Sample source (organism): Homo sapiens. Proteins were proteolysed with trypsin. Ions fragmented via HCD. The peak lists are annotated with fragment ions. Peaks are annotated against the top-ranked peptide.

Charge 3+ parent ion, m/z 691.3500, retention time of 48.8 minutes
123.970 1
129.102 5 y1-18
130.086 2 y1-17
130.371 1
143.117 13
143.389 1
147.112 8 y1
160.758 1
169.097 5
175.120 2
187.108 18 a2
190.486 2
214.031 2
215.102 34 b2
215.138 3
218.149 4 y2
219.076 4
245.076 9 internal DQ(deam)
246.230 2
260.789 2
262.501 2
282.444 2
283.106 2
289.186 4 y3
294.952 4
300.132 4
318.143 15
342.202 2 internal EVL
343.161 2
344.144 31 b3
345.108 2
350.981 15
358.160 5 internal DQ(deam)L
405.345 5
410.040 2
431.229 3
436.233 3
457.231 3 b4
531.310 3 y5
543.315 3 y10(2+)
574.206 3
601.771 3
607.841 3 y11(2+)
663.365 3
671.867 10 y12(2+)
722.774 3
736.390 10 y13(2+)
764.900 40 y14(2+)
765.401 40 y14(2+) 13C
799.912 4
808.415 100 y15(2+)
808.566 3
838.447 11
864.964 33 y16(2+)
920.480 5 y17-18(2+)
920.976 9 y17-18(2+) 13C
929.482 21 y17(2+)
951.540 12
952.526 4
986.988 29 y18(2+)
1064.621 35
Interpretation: VDQ(deam)LSGEQEVLRGELEAAK (confident)
Mods: deamidation on Q3 | Calculated mass: 2071.0433 Da | Precursor mass error: -7.3 ppm | Matched intensity: 70% | Backbone bonds with an ion: 13 of 18 | Measured neutral mass: 2071.028 Da | Stretches of unproven order: V10-E14, L15-E16